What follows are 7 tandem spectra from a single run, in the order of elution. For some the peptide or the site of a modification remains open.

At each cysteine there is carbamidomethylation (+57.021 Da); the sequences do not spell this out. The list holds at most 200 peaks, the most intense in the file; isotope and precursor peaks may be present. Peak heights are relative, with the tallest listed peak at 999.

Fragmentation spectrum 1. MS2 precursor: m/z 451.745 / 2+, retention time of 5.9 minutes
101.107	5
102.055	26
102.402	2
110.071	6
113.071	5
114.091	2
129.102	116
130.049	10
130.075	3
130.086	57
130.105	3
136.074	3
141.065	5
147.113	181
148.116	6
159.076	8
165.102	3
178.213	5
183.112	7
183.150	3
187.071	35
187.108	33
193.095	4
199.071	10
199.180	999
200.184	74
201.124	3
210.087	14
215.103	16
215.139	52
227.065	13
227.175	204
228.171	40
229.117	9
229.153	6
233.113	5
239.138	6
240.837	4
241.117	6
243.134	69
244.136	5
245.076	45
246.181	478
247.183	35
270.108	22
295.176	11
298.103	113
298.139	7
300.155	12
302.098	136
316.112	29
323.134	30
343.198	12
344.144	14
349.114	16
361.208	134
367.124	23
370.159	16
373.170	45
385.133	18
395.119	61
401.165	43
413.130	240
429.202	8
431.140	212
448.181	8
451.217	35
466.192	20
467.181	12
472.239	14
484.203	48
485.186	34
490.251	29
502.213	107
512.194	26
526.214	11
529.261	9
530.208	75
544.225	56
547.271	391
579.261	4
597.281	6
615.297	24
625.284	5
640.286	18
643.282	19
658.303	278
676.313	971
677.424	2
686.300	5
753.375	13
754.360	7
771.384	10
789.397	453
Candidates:
#1 LLEGEDVK - 99%
Stretches of unproven order: none
Interpreted peaks:
147.11 y1
246.18 y2
361.21 y3
490.25 y4
547.27 y5
676.31 y6
789.40 y7
227.18 b2
129.10 y1-H2O
130.09 y1-NH3
228.17 y2-H2O
229.15 y2-NH3
343.20 y3-H2O
472.24 y4-H2O
529.26 y5-H2O
658.30 y6-H2O
771.38 y7-H2O
199.18 a2
159.08 internal-EG-CO
187.07 internal-EG
187.11 internal-DV-CO
215.10 internal-DV
215.14 internal-LE-CO
227.07 internal-ED-H2O
243.13 internal-LE
245.08 internal-ED
298.10 internal-EGE-H2O
300.16 internal-LEG
302.10 internal-GED
316.11 internal-EGE
344.14 internal-EDV
401.17 internal-GEDV
431.14 internal-EGED
101.11 imm K
102.06 imm E
148.12 y1 isotope
200.18 a2 isotope
244.14 internal-LE isotope
247.18 y2 isotope

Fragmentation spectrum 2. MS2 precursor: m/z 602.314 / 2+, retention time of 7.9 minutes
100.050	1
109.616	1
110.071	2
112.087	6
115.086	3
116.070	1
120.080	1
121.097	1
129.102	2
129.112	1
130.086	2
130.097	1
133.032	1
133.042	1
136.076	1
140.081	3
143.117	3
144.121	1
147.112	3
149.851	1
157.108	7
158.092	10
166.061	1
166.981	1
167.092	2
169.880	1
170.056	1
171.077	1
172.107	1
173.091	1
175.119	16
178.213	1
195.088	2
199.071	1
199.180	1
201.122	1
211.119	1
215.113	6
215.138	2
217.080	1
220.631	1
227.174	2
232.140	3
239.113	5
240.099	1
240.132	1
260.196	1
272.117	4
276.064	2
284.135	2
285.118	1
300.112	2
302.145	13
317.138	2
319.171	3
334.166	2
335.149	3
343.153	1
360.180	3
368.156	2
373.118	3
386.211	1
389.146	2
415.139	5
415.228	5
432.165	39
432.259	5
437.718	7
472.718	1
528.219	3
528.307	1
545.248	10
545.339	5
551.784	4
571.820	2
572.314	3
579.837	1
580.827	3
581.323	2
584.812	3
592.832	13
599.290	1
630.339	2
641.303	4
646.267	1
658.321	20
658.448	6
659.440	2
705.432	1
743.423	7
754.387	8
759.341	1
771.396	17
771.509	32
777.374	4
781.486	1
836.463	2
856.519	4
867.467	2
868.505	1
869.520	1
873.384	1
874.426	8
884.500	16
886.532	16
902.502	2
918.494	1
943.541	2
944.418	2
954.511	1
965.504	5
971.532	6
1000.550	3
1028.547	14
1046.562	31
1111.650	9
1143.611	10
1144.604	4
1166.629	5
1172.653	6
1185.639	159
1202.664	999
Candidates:
#1 THEMFINAIK - 60%
#2 none of these - 40%
Interpreted peaks:
147.11 y1
260.20 y2
705.43 y6
836.46 y7
965.50 y8
551.78 y9++
239.11 b2
368.16 b3
646.27 b5
759.34 b6
873.38 b7
944.42 b8
472.72 b8++
129.10 y1-H2O
130.09 y1-NH3
211.12 a2
110.07 imm H
120.08 imm F

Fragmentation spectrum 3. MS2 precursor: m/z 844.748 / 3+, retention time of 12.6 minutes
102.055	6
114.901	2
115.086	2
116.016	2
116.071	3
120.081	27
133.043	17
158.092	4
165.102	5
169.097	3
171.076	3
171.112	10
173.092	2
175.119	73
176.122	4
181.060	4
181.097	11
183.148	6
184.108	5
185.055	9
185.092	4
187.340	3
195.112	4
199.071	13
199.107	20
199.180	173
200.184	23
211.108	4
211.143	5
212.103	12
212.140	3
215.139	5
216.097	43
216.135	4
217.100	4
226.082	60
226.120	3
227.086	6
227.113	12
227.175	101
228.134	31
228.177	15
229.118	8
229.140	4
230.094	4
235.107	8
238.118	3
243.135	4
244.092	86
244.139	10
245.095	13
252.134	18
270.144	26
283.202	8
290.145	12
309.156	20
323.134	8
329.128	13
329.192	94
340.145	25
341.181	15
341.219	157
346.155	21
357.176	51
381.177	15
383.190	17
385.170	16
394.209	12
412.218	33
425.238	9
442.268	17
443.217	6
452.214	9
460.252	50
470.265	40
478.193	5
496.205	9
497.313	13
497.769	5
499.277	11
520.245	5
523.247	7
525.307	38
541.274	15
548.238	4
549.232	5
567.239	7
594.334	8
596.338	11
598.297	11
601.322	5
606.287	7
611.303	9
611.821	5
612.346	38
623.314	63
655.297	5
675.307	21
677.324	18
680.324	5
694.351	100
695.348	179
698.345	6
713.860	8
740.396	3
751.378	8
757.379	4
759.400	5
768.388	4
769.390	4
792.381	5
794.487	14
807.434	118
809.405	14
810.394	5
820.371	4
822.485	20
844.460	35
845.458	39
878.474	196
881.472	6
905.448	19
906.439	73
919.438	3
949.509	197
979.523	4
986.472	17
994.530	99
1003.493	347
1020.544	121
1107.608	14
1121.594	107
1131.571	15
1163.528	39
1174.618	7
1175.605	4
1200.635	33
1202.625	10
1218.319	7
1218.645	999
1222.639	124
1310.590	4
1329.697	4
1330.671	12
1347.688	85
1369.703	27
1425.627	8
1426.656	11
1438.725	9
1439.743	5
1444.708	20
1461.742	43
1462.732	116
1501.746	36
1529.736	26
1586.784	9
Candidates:
#1 SRPALSPLGDIDFCPPNPGPDGPR - 99%
Stretches of unproven order: S1-R2, P3-L5, P7-L8, G9-D10, P16-N17, P20-D21, G22-P23
Interpreted peaks:
175.12 y1
329.19 y3
165.10 y3++
541.27 y5
598.30 y6
695.35 y7
906.44 y9
1003.49 y10
1163.53 y11
1310.59 y12
1425.63 y13
244.14 b2
525.31 b5
612.35 b6
822.49 b8
994.53 b10
497.77 b10++
1107.61 b11
1222.64 b12
611.82 b12++
1369.70 b13
1529.74 b14
919.44 b17++
158.09 y1-NH3
677.32 y7-H2O
986.47 y10-NH3
227.11 b2-NH3
594.33 b6-H2O
794.49 a8
1501.75 a14
252.13 internal-PGP
309.16 internal-PPN
383.19 internal-PLGD
611.30 internal-PLGDID
120.08 imm F
133.04 imm C(cam)
176.12 y1 isotope

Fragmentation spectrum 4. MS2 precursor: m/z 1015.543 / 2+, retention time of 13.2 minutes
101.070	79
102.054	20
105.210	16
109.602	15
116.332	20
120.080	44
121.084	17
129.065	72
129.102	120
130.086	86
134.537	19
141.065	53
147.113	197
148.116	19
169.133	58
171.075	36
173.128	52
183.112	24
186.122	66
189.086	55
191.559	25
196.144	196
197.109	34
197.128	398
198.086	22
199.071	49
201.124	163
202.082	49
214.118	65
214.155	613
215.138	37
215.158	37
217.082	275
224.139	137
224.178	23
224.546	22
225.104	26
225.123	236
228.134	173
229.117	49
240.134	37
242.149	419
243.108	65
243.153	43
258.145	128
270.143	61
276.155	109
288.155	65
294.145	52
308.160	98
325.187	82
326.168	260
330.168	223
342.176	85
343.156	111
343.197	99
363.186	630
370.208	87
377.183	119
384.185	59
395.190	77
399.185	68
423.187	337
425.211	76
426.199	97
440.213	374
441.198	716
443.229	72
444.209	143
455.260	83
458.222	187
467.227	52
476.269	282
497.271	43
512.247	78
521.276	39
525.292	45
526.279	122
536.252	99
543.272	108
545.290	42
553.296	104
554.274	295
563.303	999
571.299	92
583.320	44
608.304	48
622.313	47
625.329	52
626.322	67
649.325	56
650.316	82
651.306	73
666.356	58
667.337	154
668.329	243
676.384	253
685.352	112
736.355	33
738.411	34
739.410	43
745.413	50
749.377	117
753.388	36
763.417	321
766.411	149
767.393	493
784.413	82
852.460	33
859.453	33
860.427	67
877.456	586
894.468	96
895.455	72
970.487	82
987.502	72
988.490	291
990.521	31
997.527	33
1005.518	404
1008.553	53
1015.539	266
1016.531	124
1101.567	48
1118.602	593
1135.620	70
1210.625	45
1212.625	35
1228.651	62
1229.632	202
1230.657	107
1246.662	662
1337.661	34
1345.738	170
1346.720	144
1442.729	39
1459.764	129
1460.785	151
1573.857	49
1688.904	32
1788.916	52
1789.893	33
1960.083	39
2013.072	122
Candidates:
#1 QLTDLNVQLQNSISLSEK - 99%
Stretches of unproven order: Q1-L2
Interpreted peaks:
147.11 y1
276.16 y2
363.19 y3
476.27 y4
563.30 y5
676.38 y6
763.42 y7
877.46 y8
1005.52 y9
1118.60 y10
1246.66 y11
1345.74 y12
1459.76 y13
1788.92 y16
242.15 b2
343.20 b3
458.22 b4
571.30 b5
685.35 b6
784.41 b7
129.10 y1-H2O
130.09 y1-NH3
258.15 y2-H2O
545.29 y5-H2O
745.41 y7-H2O
859.45 y8-H2O
860.43 y8-NH3
987.50 y9-H2O
988.49 y9-NH3
1101.57 y10-NH3
1228.65 y11-H2O
1229.63 y11-NH3
1442.73 y13-NH3
224.14 b2-H2O
225.12 b2-NH3
325.19 b3-H2O
326.17 b3-NH3
440.21 b4-H2O
441.20 b4-NH3
553.30 b5-H2O
554.27 b5-NH3
667.34 b6-H2O
668.33 b6-NH3
766.41 b7-H2O
767.39 b7-NH3
894.47 b8-H2O
895.46 b8-NH3
1135.62 b10-H2O
1337.66 b12-NH3
101.07 a1
214.16 a2
1015.54 prec++
173.13 internal-SI-CO
183.11 internal-SI-H2O
186.12 internal-NV-CO
189.09 internal-TD-CO
197.13 internal-LT-H2O
199.07 internal-TD-H2O
201.12 internal-SI
202.08 internal-NS
214.12 internal-NV
215.14 internal-LT
217.08 internal-TD
228.13 internal-LN
229.12 internal-DL
243.11 internal-QN
270.14 internal-SIS-H2O
288.16 internal-SIS
330.17 internal-LTD
342.18 internal-NVQ
370.21 internal-QLQ
444.21 internal-TDLN
455.26 internal-LNVQ
102.05 imm E
148.12 y1 isotope
215.16 a2 isotope
243.15 b2 isotope

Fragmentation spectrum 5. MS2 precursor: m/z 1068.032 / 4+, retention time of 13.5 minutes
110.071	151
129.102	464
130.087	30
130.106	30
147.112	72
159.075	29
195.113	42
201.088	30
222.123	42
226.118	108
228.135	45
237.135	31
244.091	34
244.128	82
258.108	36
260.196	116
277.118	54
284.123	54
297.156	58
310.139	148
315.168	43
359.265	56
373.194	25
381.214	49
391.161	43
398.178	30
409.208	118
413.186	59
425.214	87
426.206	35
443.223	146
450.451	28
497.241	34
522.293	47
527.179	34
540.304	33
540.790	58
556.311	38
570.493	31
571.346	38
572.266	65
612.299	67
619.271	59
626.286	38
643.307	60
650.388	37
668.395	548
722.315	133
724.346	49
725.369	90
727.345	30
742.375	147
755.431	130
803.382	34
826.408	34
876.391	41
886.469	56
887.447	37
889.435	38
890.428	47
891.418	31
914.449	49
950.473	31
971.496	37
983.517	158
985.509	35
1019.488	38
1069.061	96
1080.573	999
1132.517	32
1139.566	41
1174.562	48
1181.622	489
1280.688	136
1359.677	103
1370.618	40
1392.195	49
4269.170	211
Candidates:
#1 ADKQEAVFENLDKPGETQVISYEM[Oxidation]LHVTPPMSPPDVLK - 98%
Stretches of unproven order: A1-K3, E9-N10, L11-H26, P34-D35
Interpreted peaks:
147.11 y1
260.20 y2
359.27 y3
571.35 y5
668.40 y6
755.43 y7
886.47 y8
983.52 y9
1080.57 y10
540.79 y10++
1181.62 y11
1280.69 y12
315.17 b3
443.22 b4
572.27 b5
643.31 b6
742.38 b7
889.44 b8
1132.52 b10
129.10 y1-H2O
130.09 y1-NH3
650.39 y6-H2O
297.16 b3-H2O
425.21 b4-H2O
159.08 a2
195.11 internal-PP
201.09 internal-EA
228.14 internal-NL
237.14 internal-HV
244.09 internal-EN
244.13 internal-DK
258.11 internal-QE
277.12 internal-FE
284.12 internal-PGE
310.14 internal-PPD
391.16 internal-FEN
409.21 internal-PPDV
413.19 internal-PPMS
522.29 internal-PPDVL
527.18 internal-SYEM[Oxidation]
612.30 internal-PGETQV
110.07 imm H
130.11 y1-H2O isotope

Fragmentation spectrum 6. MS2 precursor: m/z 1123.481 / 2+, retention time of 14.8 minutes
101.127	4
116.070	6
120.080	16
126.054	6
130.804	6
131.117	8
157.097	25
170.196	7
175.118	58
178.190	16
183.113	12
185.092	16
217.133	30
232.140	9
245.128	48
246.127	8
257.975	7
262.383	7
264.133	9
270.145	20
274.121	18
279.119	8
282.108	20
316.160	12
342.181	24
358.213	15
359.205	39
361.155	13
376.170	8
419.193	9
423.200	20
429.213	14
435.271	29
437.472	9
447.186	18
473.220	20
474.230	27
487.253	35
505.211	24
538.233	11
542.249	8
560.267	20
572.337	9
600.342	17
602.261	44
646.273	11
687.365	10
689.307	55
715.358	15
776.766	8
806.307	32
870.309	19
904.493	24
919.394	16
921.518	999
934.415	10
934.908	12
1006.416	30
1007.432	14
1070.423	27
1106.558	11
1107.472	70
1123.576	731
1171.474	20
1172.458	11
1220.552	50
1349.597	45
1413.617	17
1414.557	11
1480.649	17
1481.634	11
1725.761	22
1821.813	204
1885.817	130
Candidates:
#1 ICSPPFMELTSLCGDDTM[Oxidation]R - 90%
Stretches of unproven order: I1-C2, P4-M7, E8-L9, S11-L12, C13-D15, T17-M18
Interpreted peaks:
175.12 y1
423.20 y3
538.23 y4
870.31 y7
1070.42 y9
1171.47 y10
1413.62 y12
1885.82 y16
274.12 b2
361.16 b3
359.21 y3-CH4SO
474.23 y4-CH4SO
806.31 y7-CH4SO
919.39 y8-CH4SO
1107.47 y10-CH4SO
1220.55 y11-CH4SO
1349.60 y12-CH4SO
1480.65 y13-CH4SO
1821.81 y16-CH4SO
934.42 y16-H2O++
246.13 a2
120.08 imm F

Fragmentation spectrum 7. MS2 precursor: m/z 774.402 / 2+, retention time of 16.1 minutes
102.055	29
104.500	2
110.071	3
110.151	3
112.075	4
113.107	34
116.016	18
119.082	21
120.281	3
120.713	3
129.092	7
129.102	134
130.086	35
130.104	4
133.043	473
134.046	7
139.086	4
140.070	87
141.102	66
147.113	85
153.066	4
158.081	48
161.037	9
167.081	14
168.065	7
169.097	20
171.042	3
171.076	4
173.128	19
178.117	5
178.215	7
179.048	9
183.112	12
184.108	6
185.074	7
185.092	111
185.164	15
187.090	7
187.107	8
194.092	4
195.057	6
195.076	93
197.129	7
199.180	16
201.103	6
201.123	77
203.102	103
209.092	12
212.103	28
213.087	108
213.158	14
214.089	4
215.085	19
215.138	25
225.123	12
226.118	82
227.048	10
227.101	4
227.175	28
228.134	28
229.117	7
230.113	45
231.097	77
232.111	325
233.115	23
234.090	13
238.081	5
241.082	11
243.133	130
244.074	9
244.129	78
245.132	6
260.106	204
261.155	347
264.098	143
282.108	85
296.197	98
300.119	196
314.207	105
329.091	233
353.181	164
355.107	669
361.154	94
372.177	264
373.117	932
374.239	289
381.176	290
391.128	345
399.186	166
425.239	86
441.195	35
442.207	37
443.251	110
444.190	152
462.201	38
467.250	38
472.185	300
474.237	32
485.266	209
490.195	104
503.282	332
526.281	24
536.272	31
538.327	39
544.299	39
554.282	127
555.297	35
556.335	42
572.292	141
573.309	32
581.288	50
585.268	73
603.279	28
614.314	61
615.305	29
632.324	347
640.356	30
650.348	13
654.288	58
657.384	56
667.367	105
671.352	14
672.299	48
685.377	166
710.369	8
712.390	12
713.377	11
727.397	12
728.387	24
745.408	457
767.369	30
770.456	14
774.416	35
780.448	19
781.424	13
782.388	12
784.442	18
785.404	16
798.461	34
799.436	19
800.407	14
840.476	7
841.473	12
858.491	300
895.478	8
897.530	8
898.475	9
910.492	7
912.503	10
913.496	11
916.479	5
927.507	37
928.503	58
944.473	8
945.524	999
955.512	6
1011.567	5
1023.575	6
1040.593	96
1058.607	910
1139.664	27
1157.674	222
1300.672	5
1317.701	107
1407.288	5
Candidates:
#1 ETCVLSLLEELNK - 99%
Stretches of unproven order: E1-T2
Interpreted peaks:
147.11 y1
261.16 y2
374.24 y3
503.28 y4
632.32 y5
745.41 y6
858.49 y7
945.52 y8
1058.61 y9
1157.67 y10
1317.70 y11
231.10 b2
391.13 b3
490.20 b4
603.28 b5
916.48 b8
129.10 y1-H2O
130.09 y1-NH3
244.13 y2-NH3
614.31 y5-H2O
727.40 y6-H2O
728.39 y6-NH3
840.48 y7-H2O
841.47 y7-NH3
927.51 y8-H2O
928.50 y8-NH3
1040.59 y9-H2O
1139.66 y10-H2O
1300.67 y11-NH3
650.35 y11-H2O++
213.09 b2-H2O
373.12 b3-H2O
472.19 b4-H2O
585.27 b5-H2O
672.30 b6-H2O
898.48 b8-H2O
102.06 a1
203.10 a2
462.20 a4
173.13 internal-LS-CO
183.11 internal-LS-H2O
185.16 internal-VL-CO
199.18 internal-LL-CO
201.12 internal-LS
213.16 internal-VL
215.14 internal-LE-CO
225.12 internal-LE-H2O
227.18 internal-LL
228.13 internal-LN
232.11 internal-CV-CO
243.13 internal-LE
260.11 internal-CV
296.20 internal-LSL-H2O
314.21 internal-LSL
361.15 internal-TCV
372.18 internal-LEE
443.25 internal-SLLE
474.24 internal-TCVL
133.04 imm C(cam)
130.10 y1-H2O isotope
134.05 imm C(cam) isotope
214.09 b2-H2O isotope
233.12 internal-CV-CO isotope
245.13 y2-NH3 isotope

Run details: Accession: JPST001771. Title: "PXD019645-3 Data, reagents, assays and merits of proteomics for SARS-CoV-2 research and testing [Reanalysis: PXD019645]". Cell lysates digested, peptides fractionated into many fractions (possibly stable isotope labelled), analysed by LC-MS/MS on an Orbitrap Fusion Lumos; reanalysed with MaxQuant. Recorded for this sample: material: cells. Digestion of the proteins employed trypsin. Instrument for these spectra: Orbitrap Fusion Lumos.